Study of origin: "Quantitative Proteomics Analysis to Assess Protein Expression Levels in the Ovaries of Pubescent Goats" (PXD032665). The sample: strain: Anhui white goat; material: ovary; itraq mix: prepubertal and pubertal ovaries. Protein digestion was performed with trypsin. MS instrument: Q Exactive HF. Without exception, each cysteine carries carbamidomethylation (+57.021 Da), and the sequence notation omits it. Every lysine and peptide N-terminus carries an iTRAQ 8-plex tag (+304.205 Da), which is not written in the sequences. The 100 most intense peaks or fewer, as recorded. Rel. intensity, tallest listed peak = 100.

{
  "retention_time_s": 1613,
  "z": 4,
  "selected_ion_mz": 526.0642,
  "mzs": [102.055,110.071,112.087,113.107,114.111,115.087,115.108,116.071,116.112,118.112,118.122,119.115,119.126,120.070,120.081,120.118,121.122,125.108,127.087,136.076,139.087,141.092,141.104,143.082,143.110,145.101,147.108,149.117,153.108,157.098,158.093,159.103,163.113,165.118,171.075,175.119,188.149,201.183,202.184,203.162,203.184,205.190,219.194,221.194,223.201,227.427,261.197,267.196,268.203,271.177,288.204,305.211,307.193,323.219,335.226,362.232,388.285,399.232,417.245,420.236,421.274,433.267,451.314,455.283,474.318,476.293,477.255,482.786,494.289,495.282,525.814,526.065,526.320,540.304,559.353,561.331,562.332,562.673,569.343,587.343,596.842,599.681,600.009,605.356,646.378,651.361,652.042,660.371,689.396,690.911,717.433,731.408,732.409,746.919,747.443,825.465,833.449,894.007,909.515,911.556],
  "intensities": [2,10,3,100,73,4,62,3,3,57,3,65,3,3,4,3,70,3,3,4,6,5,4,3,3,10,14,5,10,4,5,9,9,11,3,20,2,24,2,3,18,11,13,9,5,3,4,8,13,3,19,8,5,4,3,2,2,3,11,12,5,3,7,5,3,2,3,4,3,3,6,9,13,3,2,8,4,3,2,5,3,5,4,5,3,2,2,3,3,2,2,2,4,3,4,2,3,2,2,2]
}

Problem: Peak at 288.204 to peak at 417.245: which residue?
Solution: The step is 129.041; glutamate (E) has residue mass 129.043 and matches it.

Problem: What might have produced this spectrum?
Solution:
1) DGKLDKDEIR (99%)

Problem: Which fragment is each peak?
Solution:
175.119 → y1 +R
288.204 → y2 +I
417.245 → y3 +E
482.786 → y5++ +KD
540.304 → y6++ +D
596.842 → y7++ +L
561.331 → y9+++ +GK
420.236 → b1 +D
477.255 → b2 +G
455.283 → b3++ +K
569.343 → b5++ +LD
605.356 → b8+++ +KDE
158.093 → y1-NH3
271.177 → y2-NH3
399.232 → y3-H2O
526.065 → precursor++++
102.055 → immonium E
112.087 → immonium R-NH3
305.211 → cleaved tag
113.107 → reporter ion
114.111 → reporter ion
115.108 → reporter ion
116.112 → reporter ion
118.112 → reporter ion
118.122 → reporter ion
119.115 → reporter ion
120.118 → reporter ion
121.122 → reporter ion
526.320 → precursor++++ 13C

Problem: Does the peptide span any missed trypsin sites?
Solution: After K3 and K6; 2 in total.

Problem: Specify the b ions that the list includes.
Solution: b1, b2, b3, b5 and b8.